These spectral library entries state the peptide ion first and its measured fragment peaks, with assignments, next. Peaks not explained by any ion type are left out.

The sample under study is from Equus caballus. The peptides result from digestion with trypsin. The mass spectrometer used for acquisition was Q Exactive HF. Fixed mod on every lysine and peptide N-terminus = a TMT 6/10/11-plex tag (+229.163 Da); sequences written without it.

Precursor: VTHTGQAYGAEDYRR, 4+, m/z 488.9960
- (110.072,100) (imm. H)
- (112.087,9) (imm. R-NH3)
- (136.076,48) (imm. Y)
- (175.119,30) (y1+)
- (186.087,15) (internal-GQ)
- (230.170,49) (cleaved tag)
- (239.132,6) (y3-NH3++)
- (247.645,58) (y3++)
- (257.124,8) (internal-GQA)
- (284.176,15) (b3++)
- (287.135,6) (internal-TGQ)
- (301.243,9) (a1+)
- (325.694,9) (b4-H2O++)
- (329.238,22) (b1+)
- (334.700,10) (b4++)
- (354.205,9) (b5-H2O++)
- (363.209,6) (b5++)
- (412.275,10) (b2-H2O+)
- (418.235,12) (b6-H2O++)
- (427.240,12) (b6++)
- (430.286,48) (b2+)
- (433.709,12) (y7++)
- (462.758,7) (b7++)
- (477.256,9) (y3-NH3+)
- (494.283,8) (y3+)
- (515.241,16) (y8++)
- (539.350,7) (a3+)
- (550.759,17) (y9++)
- (567.345,11) (b3+)
- (592.283,6) (y4-NH3+)
- (643.300,13) (y11++)
- (693.822,6) (y12++)
- (849.384,12) (y7-NH3+)
Confidence: 0.99

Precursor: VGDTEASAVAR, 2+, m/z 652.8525
- (112.087,8) (imm. R-NH3)
- (157.108,4) (y1-H2O+)
- (158.092,15) (y1-NH3+)
- (171.113,5) (internal-AV)
- (175.119,69) (y1+)
- (229.129,18) (y2-NH3+)
- (230.170,100) (cleaved tag)
- (246.156,9) (y2+)
- (301.243,33) (a1+)
- (328.198,7) (y3-NH3+)
- (329.238,26) (b1+)
- (345.224,5) (y3+)
- (386.259,7) (b2+)
- (416.261,6) (y4+)
- (501.287,52) (b3+)
- (574.330,29) (y6+)
- (602.335,10) (b4+)
- (643.849,9) (p-H2O++)
- (703.378,10) (y7+)
- (731.377,31) (b5+)
- (774.417,4) (a6+)
- (802.412,17) (b6+)
- (804.420,68) (y8+)
- (871.435,16) (b7-H2O+)
- (889.446,23) (b7+)
- (902.424,4) (y9-NH3+)
- (919.446,5) (y9+)
- (932.492,7) (a8+)
- (942.472,12) (b8-H2O+)
- (958.458,3) (y10-H2O+)
- (960.483,32) (b8+)
- (976.468,44) (y10+)
- (1031.555,3) (a9+)
- (1059.552,18) (b9+)
Confidence: 0.99

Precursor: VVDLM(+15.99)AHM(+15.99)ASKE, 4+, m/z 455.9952
- (110.072,62) (imm. H)
- (148.060,17) (y1+)
- (181.108,6) (internal-AH-CO)
- (209.103,14) (internal-AH)
- (230.170,100) (cleaved tag)
- (301.243,17) (a1+)
- (329.238,42) (b1+)
- (356.138,9) (internal-M(+15.99)AH)
- (428.307,21) (b2+)
- (442.245,10) (y6-CH4SO++)
- (474.244,5) (y6++)
- (505.318,23) (y2+)
- (506.278,3) (b7++)
- (543.333,72) (b3+)
- (574.339,3) (y3-H2O+)
- (592.350,13) (y3+)
- (656.417,21) (b4+)
- (663.387,14) (y4+)
- (746.424,15) (y5-CH4SO+)
- (803.454,3) (b5+)
- (810.422,4) (y5+)
- (810.491,5) (b6-CH4SO+)
- (874.492,3) (b6+)
Confidence: 0.99